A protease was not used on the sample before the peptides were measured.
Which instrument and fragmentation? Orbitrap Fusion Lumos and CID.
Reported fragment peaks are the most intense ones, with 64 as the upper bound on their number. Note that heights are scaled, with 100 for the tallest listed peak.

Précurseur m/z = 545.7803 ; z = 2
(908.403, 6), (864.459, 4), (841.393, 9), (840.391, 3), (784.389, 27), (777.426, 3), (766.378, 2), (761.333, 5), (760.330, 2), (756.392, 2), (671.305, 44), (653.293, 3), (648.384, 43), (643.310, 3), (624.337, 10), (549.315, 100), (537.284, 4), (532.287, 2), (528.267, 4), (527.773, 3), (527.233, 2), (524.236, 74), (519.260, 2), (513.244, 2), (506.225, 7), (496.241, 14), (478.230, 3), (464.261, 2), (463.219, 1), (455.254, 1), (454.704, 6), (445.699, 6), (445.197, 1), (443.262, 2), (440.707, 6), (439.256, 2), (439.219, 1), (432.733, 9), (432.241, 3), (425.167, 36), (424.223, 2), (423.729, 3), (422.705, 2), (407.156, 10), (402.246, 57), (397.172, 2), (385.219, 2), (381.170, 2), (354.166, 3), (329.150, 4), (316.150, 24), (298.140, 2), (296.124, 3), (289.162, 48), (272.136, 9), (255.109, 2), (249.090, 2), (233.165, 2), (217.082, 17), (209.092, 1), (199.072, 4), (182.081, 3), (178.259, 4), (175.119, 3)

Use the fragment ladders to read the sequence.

The precursor is at m/z 545.7803, its charge is 2+, and its neutral mass is 1089.546 Da.

With water plus a proton (19.018) as the starting point, the y ladder from the C-terminus reads:
y1 175.119: +156.101 = R
y2 289.162: +114.043 = N
y3 402.246: +113.084 = L/I
y4 549.315: +147.069 = F
y5 648.384: +99.069 = V
y6 777.426: +129.042 = E
y7 864.459: +87.033 = S
Spacing between the final y ion and MH+: 226.09 = a mass that would fit E + P

These singly charged ions give only part of the sequence: {226.09}SEVFLNR. L is written for L/I.

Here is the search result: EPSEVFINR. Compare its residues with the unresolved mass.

226.09: EP, 226.095 by calculation
Whole peptide: calculated 1089.545 Da, measured 1089.546.

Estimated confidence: very high
Ion assignments: y1 = 175.119, y2 = 289.162, y3 = 402.246, y4 = 549.315, y5 = 648.384, y6 = 777.426, y7 = 864.459, y7++ = 432.733, y2-NH3 = 272.136, y3-NH3 = 385.219, y4-NH3 = 532.287, y7-H2O++ = 423.729, y7-NH3++ = 424.223, b2-H2O = 209.092, b3-H2O = 296.124, b4-H2O = 425.167, b5-H2O = 524.236, b6-H2O = 671.305, b7-H2O = 784.389, internal SE-H2O = 199.072, internal SE = 217.082, internal SEV-H2O = 298.140, internal SEV = 316.150, internal SEVF = 463.219